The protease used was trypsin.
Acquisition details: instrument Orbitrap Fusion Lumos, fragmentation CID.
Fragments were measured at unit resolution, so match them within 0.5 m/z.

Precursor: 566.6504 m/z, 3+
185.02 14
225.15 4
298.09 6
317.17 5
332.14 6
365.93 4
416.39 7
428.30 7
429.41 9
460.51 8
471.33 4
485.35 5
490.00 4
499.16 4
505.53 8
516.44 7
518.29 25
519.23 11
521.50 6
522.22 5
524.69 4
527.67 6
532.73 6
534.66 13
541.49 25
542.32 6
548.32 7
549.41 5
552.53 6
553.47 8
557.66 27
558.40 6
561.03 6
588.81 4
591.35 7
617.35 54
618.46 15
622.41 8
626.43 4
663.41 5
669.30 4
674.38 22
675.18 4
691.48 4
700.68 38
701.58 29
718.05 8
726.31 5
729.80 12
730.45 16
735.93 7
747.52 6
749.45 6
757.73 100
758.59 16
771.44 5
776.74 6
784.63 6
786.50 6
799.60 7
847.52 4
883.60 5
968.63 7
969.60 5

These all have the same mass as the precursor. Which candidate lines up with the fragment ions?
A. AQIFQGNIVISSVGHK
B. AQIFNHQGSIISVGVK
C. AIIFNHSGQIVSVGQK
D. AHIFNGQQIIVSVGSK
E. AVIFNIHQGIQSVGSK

Best fit: C

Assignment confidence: 99%
Matched peaks: 185.02 [b2], 332.14 [y3], 518.29 [y5], 519.23 [y5 iso1], 541.49 [b10²⁺], 617.35 [y6], 618.46 [y6 iso1], 700.68 [y13²⁺], 730.45 [y7], 757.73 [y14²⁺], 968.63 [b9], 969.60 [b9 iso1]